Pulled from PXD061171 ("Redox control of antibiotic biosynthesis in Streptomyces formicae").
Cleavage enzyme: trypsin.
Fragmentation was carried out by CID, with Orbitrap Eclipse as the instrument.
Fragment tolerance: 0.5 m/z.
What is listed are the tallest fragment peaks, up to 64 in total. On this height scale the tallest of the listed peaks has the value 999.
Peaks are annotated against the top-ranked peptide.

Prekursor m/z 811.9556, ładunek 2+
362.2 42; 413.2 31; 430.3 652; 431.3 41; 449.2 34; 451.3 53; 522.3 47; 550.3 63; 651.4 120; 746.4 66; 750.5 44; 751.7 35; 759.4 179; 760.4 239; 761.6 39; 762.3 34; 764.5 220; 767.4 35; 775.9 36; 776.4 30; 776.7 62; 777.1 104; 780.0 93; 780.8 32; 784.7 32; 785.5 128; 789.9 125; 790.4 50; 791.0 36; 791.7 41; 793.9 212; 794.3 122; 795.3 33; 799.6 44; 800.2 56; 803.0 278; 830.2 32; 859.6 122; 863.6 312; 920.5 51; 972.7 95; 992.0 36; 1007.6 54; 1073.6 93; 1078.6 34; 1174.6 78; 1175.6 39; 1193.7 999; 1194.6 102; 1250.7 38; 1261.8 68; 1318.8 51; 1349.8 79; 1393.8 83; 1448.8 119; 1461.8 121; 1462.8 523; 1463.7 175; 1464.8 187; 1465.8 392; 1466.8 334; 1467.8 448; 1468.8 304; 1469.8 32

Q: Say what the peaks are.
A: 362.2 [b1+]; 413.2 [y4-NH3+]; 430.3 [y4+]; 449.2 [b2+]; 522.3 [a3+]; 550.3 [b3+]; 651.4 [b4+]; 746.4 [b5-H2O+]; 760.4 [y8+]; 761.6 [y8+ 13C]; 764.5 [b5+]; 803.0 [p-H2O++]; 859.6 [y9+]; 863.6 [b6+]; 920.5 [b7+]; 972.7 [y10+]; 1007.6 [b8+]; 1073.6 [y11+]; 1078.6 [b9+]; 1174.6 [y12+]; 1193.7 [b10+]; 1194.6 [b10+ 13C]; 1250.7 [b11+]; 1261.8 [y13+]; 1349.8 [b12+]; 1448.8 [b13+]

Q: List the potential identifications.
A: (tmtpro)-GSTTLVGSADGVVR [99%]

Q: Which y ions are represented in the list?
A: y4, y8, y9, y10, y11, y12 and y13.

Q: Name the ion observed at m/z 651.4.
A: m/z: 651.4 | Ion: b4+ | Description: the first 4 residues (GSTT), charge 1+